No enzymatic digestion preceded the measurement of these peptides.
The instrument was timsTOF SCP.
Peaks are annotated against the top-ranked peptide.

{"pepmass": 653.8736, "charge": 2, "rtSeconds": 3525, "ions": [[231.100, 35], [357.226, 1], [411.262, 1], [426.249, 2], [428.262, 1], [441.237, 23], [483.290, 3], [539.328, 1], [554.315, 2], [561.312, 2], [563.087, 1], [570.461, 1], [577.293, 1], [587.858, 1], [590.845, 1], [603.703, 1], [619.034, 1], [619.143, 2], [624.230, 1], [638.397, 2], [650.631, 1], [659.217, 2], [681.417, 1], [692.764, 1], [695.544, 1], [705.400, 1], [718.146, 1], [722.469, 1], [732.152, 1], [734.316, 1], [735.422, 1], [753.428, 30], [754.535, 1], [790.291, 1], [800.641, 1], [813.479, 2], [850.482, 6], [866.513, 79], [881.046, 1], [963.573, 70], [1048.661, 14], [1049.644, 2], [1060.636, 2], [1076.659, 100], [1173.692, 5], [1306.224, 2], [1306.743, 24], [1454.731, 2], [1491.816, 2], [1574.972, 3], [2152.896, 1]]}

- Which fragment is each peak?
  - 231.100: y2 +PD
- 441.237: y4 +PI
- 554.315: y5 +I
- 357.226: b3 +SLR
- 428.262: b4 +A
- 638.397: b6 +PL
- 753.428: b7 +D
- 866.513: b8 +I
- 963.573: b9 +P
- 1076.659: b10 +I
- 1173.692: b11 +P
- 735.422: b7-H2O
- 1048.661: a10
- 1306.743: prec

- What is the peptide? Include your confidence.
  SLRAPLDIPIPD
Estimated probability: 99%